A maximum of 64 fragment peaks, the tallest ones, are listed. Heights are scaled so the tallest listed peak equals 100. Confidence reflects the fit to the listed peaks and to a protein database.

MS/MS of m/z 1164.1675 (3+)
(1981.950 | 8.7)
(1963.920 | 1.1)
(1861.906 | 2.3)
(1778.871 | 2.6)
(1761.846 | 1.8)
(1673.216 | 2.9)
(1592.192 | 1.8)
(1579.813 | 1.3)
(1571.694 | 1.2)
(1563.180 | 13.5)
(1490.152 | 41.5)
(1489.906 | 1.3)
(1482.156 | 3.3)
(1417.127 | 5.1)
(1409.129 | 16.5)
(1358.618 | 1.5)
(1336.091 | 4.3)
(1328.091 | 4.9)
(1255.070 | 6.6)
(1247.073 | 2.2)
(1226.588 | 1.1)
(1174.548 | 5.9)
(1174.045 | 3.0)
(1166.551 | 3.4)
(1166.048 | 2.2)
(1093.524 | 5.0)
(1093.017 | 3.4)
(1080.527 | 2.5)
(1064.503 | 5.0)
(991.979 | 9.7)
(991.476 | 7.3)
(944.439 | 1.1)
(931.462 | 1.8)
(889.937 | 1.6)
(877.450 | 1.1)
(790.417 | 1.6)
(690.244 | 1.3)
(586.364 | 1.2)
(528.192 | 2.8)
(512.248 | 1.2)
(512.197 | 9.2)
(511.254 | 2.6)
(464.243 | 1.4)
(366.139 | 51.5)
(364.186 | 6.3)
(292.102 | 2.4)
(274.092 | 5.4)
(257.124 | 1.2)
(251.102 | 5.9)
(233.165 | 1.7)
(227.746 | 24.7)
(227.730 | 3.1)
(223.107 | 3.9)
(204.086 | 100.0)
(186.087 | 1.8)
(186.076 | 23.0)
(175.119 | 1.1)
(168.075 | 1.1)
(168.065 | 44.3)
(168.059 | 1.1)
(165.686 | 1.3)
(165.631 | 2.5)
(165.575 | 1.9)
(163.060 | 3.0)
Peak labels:
HexNAc-2H2O oxonium	168.07
y1	175.12
HexNAc-H2O oxonium	186.08
HexNAc oxonium	204.09
a2	223.11
b2	251.10
b3	364.19
HexHexNAc oxonium	366.14
y4	464.24
b4	511.25
HexHexNAcFuc oxonium	512.20
Hex2HexNAc oxonium	528.19
y8	877.45
Y0 2+	889.94
Y1 2+	991.48
Y1 2+ M+1	991.98
Y1+Fuc 2+	1064.50
Y2 2+	1093.02
Y2 2+ M+1	1093.52
Y2+Fuc 2+	1166.05
Y2+Fuc 2+ M+1	1166.55
Y3 2+	1174.05
Y3 2+ M+1	1174.55
Y4 2+	1255.07
Y5 2+	1336.09
Y0	1778.87
Y1	1981.95
Matches:
* SYIFIYDGNKNSTTR carrying about 1712 Da of N-glycan of unsettled composition | 90%

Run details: Proteolytic enzyme: trypsin. Spectra were acquired by HCD fragmentation.